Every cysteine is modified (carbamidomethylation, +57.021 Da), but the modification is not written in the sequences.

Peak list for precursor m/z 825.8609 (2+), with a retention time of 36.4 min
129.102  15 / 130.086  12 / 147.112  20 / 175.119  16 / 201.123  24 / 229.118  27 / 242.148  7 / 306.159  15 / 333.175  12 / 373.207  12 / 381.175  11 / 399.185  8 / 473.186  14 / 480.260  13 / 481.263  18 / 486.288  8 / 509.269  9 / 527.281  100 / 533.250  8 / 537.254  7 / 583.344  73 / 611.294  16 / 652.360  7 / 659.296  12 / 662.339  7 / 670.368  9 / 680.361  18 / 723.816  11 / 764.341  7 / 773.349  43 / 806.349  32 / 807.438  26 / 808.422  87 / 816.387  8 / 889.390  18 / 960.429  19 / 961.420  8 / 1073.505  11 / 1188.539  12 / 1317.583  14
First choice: no reliable match

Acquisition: In terms of species, the sample is from Mus musculus. Recorded for this sample: genotype: wild type. enzyme=trypsin. Instrument: Q Exactive Plus (fragmentation by HCD).